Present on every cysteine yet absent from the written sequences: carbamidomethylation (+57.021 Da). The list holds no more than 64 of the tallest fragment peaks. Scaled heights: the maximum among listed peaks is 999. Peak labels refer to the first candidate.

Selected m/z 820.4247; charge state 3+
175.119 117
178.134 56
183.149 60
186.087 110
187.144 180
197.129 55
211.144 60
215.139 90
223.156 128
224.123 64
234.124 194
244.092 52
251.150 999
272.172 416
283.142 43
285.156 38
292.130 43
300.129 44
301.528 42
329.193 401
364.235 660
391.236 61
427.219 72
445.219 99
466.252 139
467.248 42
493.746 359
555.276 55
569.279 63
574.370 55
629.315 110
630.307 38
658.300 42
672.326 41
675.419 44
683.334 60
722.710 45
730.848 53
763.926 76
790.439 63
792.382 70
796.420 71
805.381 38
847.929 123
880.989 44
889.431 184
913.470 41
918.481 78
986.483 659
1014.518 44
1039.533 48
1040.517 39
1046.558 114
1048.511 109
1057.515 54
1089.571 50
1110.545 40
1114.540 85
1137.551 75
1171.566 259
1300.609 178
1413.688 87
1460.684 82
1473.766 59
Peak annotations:
  175.119 y1 +R
  329.193 y3 +PG
  466.252 y4 +H
  629.315 y5 +Y
  792.382 y6 +Y
  889.431 y7 +P
  445.219 y7^2+
  986.483 y8 +P
  493.746 y8^2+
  1057.515 y9 +A
  1114.540 y10 +G
  1171.566 y11 +G
  1300.609 y12 +E
  1413.688 y13 +L
  1048.511 y19^2+
  251.150 b2 +LH
  364.235 b3 +I
  574.370 b5 +PI
  675.419 b6 +T
  790.439 b7 +D
  1046.558 b9 +QQ
  1473.766 b14
  223.156 a2
  183.149 int(IP-CO)
  186.087 int(GGA)
  187.144 int(IT-CO)
  197.129 int(IT-H2O)
  211.144 int(IP)
  215.139 int(IT)
  244.092 int(DQ)
  283.142 int(GGAP)
  427.219 int(PITD)
  555.276 int(PITDQ)
  658.300 int(PPYYH)
  683.334 int(PITDQQ)
Peptide call: LHIPITDQQLEGGAPPYYHPGR (very strong, 99%)
Precursor error: +5.3 ppm
Bond coverage: 17 of 21

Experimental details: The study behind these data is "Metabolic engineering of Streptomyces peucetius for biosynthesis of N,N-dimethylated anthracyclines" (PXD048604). Source organism: Streptomyces peucetius subsp. caesius. Protein digestion was performed with trypsin. The peptide ions were fragmented by HCD; the mass spectrometer was Q Exactive HF.